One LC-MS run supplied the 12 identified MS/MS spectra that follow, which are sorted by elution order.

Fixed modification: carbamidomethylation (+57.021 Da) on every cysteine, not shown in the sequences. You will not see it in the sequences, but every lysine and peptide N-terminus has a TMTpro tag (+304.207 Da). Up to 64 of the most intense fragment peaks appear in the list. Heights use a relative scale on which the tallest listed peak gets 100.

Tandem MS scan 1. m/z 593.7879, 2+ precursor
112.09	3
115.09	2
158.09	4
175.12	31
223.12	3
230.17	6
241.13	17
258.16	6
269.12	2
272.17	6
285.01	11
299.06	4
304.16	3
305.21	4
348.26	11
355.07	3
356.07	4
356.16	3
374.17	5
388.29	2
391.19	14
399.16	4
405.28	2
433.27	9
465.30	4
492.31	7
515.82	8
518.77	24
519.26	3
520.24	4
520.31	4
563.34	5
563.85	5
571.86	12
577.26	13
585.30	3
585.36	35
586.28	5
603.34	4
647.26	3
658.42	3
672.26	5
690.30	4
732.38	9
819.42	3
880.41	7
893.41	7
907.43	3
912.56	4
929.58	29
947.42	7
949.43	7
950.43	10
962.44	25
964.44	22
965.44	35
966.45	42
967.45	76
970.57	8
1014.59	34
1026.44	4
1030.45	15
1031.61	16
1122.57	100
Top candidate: QSM[+15.9949]ESER
Confidence: fairly confident
Modifications: oxidation on M3
Intensity explained: 14%
Bond coverage: 6 of 6
Peaks accounted for:
112.09 → imm. R-NH3
158.09 → y1-NH3
175.12 → y1
304.16 → y2
305.21 → whole tag
374.17 → y3-NH3
391.19 → y3
405.28 → a1
433.27 → b1
492.31 → a2
520.24 → y4
520.31 → b2
603.34 → b3-CH4SO
690.30 → y6-CH4SO
732.38 → b4-CH4SO
819.42 → b5-CH4SO

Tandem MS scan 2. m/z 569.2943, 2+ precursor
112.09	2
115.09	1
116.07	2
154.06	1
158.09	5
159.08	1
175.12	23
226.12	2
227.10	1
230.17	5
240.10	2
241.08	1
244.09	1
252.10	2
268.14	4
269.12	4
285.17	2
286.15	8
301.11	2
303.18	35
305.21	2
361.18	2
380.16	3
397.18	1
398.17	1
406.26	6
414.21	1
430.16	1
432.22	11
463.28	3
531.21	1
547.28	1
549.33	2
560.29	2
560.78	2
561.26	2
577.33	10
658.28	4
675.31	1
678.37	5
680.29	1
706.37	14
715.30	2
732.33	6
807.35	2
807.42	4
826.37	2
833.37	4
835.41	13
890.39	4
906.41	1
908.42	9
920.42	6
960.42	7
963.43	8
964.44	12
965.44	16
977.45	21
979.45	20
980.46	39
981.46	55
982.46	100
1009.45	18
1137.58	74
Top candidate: TGNEEQR
Confidence: confident
Modifications: only the fixed ones
Intensity explained: 40%
Bond coverage: 6 of 6
Peaks accounted for:
112.09 → imm. R-NH3
158.09 → y1-NH3
175.12 → y1
285.17 → y2-H2O
286.15 → y2-NH3
301.11 → int. GNE
303.18 → y2
305.21 → whole tag
406.26 → b1
414.21 → y3-H2O
430.16 → int. GNEE
432.22 → y3
463.28 → b2
549.33 → a3
560.29 → precursor-H2O²⁺
560.78 → precursor-NH3²⁺
561.26 → y4
577.33 → b3
658.28 → y5-NH3
675.31 → y5
678.37 → a4
706.37 → b4
715.30 → y6-NH3
732.33 → y6
807.42 → a5
835.41 → b5
1137.58 → precursor

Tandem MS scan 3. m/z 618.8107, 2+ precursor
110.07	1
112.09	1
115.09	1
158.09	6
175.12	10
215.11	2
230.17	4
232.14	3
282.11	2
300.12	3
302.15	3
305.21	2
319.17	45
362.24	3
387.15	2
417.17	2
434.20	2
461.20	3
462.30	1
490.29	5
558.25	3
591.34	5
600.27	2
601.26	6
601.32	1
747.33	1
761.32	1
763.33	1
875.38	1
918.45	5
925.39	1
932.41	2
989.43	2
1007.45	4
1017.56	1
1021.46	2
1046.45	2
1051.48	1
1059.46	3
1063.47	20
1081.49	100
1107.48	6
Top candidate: GQEPSDSGR
Confidence: confident
Modifications: only the fixed ones
Intensity explained: 41%
Bond coverage: 6 of 8
Peaks accounted for:
112.09 → imm. R-NH3
158.09 → y1-NH3
175.12 → y1
215.11 → y2-NH3
232.14 → y2
282.11 → int. PSD-H2O
300.12 → int. PSD
302.15 → y3-NH3
305.21 → whole tag
319.17 → y3
362.24 → b1
387.15 → int. PSDS
417.17 → y4-NH3
434.20 → y4
462.30 → a2
490.29 → b2
591.34 → a3
600.27 → y6-H2O
601.26 → y6-NH3
747.33 → y7
875.38 → y8
918.45 → b6

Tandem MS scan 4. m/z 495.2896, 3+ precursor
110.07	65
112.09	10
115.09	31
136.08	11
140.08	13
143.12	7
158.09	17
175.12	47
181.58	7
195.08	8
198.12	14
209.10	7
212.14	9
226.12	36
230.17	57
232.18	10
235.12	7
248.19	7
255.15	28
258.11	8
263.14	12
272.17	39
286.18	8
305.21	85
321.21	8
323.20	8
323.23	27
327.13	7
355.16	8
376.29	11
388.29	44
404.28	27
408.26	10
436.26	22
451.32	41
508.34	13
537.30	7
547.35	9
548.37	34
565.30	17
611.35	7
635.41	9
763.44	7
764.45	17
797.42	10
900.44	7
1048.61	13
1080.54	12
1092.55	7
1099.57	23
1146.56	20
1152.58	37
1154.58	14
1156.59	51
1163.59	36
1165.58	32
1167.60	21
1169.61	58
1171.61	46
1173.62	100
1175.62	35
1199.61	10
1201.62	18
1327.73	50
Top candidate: METNKPR
Confidence: fairly confident
Modifications: only the fixed ones
Intensity explained: 20%
Bond coverage: 4 of 6
Peaks accounted for:
112.09 → imm. R-NH3
158.09 → y1-NH3
175.12 → y1
255.15 → y2-NH3
272.17 → y2
305.21 → whole tag
408.26 → a1
436.26 → b1
537.30 → a2
565.30 → b2
1048.61 → y6

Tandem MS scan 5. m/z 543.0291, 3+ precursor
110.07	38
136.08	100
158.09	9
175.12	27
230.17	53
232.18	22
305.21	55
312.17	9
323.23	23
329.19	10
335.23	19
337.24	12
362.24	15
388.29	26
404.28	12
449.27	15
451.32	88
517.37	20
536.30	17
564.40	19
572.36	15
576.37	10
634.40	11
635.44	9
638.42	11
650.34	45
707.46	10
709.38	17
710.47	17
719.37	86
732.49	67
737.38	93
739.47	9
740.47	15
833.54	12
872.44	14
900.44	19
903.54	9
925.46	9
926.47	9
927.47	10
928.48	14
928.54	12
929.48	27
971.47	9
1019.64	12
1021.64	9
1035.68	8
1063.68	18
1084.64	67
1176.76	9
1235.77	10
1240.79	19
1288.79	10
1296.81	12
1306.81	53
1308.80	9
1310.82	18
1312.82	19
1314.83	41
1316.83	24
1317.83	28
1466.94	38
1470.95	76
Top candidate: GKTPALK
Confidence: fairly confident
Modifications: only the fixed ones
Intensity explained: 18%
Bond coverage: 6 of 6
Peaks accounted for:
305.21 → whole tag
362.24 → b1
451.32 → y1
564.40 → y2
635.44 → y3
732.49 → y4
833.54 → y5
1035.68 → a5
1063.68 → b5
1176.76 → b6

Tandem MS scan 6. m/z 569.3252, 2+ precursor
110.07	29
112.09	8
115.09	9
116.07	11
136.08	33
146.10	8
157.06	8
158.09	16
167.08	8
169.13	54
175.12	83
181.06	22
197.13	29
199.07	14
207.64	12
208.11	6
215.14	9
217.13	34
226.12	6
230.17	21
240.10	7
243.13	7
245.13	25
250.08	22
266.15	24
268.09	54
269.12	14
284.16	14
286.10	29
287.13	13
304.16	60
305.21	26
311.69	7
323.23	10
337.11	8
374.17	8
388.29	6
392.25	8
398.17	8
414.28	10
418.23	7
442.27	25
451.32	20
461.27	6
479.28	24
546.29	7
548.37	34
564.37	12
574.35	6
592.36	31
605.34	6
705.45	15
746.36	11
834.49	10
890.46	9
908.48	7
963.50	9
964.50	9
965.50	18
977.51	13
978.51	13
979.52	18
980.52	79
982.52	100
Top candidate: SSILEER
Confidence: confident
Modifications: only the fixed ones
Intensity explained: 26%
Bond coverage: 6 of 6
Peaks accounted for:
112.09 → imm. R-NH3
158.09 → y1-NH3
175.12 → y1
287.13 → y2-NH3
304.16 → y2
305.21 → whole tag
392.25 → b1
461.27 → b2-H2O
479.28 → b2
546.29 → y4
564.37 → a3
574.35 → b3-H2O
592.36 → b3
705.45 → b4
834.49 → b5

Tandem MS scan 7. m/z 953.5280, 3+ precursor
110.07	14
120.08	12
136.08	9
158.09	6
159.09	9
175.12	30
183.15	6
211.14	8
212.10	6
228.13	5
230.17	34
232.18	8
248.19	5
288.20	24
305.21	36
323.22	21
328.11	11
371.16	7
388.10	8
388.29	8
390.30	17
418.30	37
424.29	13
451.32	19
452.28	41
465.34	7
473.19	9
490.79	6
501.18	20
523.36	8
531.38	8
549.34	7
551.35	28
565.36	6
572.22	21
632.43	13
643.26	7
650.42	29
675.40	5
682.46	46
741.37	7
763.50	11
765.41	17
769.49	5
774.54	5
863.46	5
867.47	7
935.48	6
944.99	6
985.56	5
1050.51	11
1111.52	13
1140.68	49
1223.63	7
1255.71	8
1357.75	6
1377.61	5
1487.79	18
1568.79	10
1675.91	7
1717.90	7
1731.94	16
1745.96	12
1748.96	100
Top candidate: FVVLPTGDVWSRPDGSYLNK
Confidence: fairly confident
Modifications: only the fixed ones
Intensity explained: 25%
Bond coverage: 8 of 19
Peaks accounted for:
120.08 → imm. F
136.08 → imm. Y
159.09 → imm. W
305.21 → whole tag
371.16 → int. PTGD
424.29 → a1
451.32 → y1
452.28 → b1
523.36 → a2
551.35 → b2
565.36 → y2
650.42 → b3
763.50 → b4
863.46 → y12²⁺
985.56 → y6

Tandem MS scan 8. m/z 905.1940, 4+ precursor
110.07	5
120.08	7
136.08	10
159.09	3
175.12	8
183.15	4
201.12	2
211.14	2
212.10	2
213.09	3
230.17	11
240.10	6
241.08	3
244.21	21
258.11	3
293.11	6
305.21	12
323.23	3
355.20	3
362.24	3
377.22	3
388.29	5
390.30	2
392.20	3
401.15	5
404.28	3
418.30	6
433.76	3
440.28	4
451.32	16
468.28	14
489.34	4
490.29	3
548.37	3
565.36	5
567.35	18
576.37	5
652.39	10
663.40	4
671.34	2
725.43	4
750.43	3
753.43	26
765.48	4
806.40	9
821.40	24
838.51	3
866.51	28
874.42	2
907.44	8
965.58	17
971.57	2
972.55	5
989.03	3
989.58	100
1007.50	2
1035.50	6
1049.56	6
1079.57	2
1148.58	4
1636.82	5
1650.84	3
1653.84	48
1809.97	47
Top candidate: IASSSSENNFLSGSPSSPMGDILQTPQFQMR
Confidence: fairly confident
Modifications: only the fixed ones
Intensity explained: 14%
Bond coverage: 10 of 30
Peaks accounted for:
120.08 → imm. F
175.12 → y1
305.21 → whole tag
390.30 → a1
418.30 → b1
489.34 → b2
548.37 → a3
576.37 → b3
663.40 → b4
750.43 → b5
806.40 → y6
907.44 → y7
1035.50 → y8
1148.58 → y9

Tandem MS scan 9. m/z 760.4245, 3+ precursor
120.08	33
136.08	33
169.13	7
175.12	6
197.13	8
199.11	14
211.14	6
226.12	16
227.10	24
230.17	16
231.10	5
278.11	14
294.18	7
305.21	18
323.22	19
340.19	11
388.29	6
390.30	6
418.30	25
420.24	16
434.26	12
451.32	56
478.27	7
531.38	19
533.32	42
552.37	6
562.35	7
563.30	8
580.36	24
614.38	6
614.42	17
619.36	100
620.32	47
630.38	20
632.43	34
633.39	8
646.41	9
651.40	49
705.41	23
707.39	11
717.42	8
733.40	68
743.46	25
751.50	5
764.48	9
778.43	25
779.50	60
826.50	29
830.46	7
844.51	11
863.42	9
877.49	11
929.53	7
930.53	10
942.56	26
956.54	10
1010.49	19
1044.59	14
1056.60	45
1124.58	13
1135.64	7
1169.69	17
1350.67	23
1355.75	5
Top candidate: LLTFYNLADCIAEK
Confidence: confident
Modifications: only the fixed ones
Intensity explained: 39%
Bond coverage: 12 of 13
Peaks accounted for:
120.08 → imm. F
136.08 → imm. Y
305.21 → whole tag
390.30 → a1
418.30 → b1
451.32 → y1
531.38 → b2
562.35 → y2-H2O
580.36 → y2
614.42 → b3-H2O
632.43 → b3
633.39 → y3-H2O
651.40 → y3
751.50 → a4
764.48 → y4
779.50 → b4
942.56 → b5
1056.60 → b6
1169.69 → b7
1355.75 → b9
Likely interfering peptide: EEGLPVPELFEDPLFSR (3+), giving y1 175.12, b2 563.30, y5 619.36, b3 620.32, b4 733.40, b5 830.46, y7 863.42, b6 929.53, y8 1010.49

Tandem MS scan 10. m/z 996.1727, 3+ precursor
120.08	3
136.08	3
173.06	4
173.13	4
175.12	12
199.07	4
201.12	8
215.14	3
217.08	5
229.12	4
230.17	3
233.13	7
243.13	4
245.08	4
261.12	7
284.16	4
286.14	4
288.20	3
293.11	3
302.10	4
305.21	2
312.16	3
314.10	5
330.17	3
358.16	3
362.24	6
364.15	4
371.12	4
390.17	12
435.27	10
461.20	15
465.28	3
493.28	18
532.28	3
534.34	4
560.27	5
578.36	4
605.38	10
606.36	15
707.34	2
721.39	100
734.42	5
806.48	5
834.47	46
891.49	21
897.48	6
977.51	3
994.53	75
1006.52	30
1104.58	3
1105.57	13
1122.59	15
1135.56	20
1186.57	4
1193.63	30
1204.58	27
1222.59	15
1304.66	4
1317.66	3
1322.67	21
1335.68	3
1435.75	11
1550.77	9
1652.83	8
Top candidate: GMLDIGDESLTDLEAQPYEAVFLR
Confidence: confident
Modifications: only the fixed ones
Intensity explained: 96%
Bond coverage: 23 of 23
Peaks accounted for:
120.08 → imm. F
136.08 → imm. Y
173.06 → int. GD
173.13 → int. SL-CO
175.12 → y1
199.07 → int. ES-H2O
201.12 → int. SL
215.14 → int. LT
217.08 → int. ES
229.12 → int. LD
233.13 → int. PY-CO
243.13 → int. LE
245.08 → int. DE
261.12 → int. PY
286.14 → int. DIG
288.20 → y2
293.11 → int. YE
302.10 → int. GDE
305.21 → whole tag
312.16 → int. ESL-H2O
330.17 → int. ESL
358.16 → int. DLE
362.24 → b1
364.15 → int. YEA
390.17 → int. PYE
435.27 → y3
461.20 → int. PYEA
465.28 → a2
493.28 → b2
534.34 → y4
560.27 → int. PYEAV
578.36 → a3
605.38 → y5
606.36 → b3
707.34 → int. PYEAVF
721.39 → b4
734.42 → y6
806.48 → a5
834.47 → b5
891.49 → b6
897.48 → y7
977.51 → y8-NH3
994.53 → y8
1006.52 → b7
1104.58 → y9-H2O
1105.57 → y9-NH3
1122.59 → y9
1135.56 → b8
1193.63 → y10
1204.58 → b9-H2O
1222.59 → b9
1304.66 → y11-H2O
1317.66 → b10-H2O
1322.67 → y11
1335.68 → b10
1435.75 → y12
1550.77 → y13

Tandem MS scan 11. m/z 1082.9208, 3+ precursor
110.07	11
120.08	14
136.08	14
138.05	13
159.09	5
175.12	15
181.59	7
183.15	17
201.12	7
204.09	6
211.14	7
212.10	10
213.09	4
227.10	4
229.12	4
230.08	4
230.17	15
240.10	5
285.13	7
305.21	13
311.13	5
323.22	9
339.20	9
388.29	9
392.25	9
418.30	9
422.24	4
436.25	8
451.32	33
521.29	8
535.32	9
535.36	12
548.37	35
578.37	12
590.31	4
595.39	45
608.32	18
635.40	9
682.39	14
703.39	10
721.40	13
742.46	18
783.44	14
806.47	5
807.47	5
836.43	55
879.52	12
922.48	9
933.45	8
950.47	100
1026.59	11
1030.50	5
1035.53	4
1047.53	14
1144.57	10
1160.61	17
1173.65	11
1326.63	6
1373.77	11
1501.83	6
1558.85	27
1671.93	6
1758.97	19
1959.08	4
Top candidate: SESLDNPIQTVSLGQSLFFHFPPLLR
Confidence: confident
Modifications: only the fixed ones
Intensity explained: 68%
Bond coverage: 20 of 25
Peaks accounted for:
110.07 → imm. H
120.08 → imm. F
175.12 → y1
183.15 → int. PI-CO
201.12 → int. SL
211.14 → int. PI
212.10 → int. NP
229.12 → int. LD
230.08 → int. DN
285.13 → int. FH
305.21 → whole tag
339.20 → int. PIQ
392.25 → b1
521.29 → b2
578.37 → y5-NH3
590.31 → b3-H2O
595.39 → y5
608.32 → b3
703.39 → b4-H2O
721.40 → b4
742.46 → y6
836.43 → b5
879.52 → y7
922.48 → a6
933.45 → b6-NH3
950.47 → b6
1026.59 → y8
1030.50 → b7-NH3
1047.53 → b7
1160.61 → b8
1173.65 → y9
1373.77 → y11
1501.83 → y12
1558.85 → y13
1671.93 → y14
1758.97 → y15
1959.08 → y17

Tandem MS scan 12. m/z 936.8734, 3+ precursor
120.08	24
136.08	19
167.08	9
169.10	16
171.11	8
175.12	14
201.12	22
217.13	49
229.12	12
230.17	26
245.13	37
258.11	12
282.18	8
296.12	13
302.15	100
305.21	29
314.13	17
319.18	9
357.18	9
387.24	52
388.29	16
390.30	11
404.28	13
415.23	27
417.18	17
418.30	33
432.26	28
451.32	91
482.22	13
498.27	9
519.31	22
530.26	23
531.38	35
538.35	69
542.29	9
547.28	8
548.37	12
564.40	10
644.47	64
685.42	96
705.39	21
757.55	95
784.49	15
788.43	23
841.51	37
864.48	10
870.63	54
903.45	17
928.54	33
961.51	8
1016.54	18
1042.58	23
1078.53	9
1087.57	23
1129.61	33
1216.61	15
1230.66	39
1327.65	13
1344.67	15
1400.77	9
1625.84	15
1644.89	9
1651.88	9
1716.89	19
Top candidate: LLLLIPTDPAIQEALDQLDSLGR
Confidence: confident
Modifications: only the fixed ones
Intensity explained: 38%
Bond coverage: 15 of 22
Peaks accounted for:
175.12 → y1
282.18 → int. PAI
296.12 → int. PTD-H2O
305.21 → whole tag
314.13 → int. PTD
357.18 → int. LDQ
390.30 → a1
415.23 → y4-NH3
418.30 → b1
432.26 → y4
482.22 → int. PTDPA
530.26 → y5-NH3
531.38 → b2
547.28 → y5
644.47 → b3
757.55 → b4
788.43 → y7
870.63 → b5
903.45 → y8
1016.54 → y9
1087.57 → y10
1216.61 → y11
1327.65 → y12-NH3
1344.67 → y12
1625.84 → y15

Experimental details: The sample derives from Mus musculus. Sample conditions: material: chondrocytes; extract: total protein (unenriched); fraction: 08. The peptides come from proteins digested with trypsin. Measurements were performed with Orbitrap Fusion Lumos as the instrument.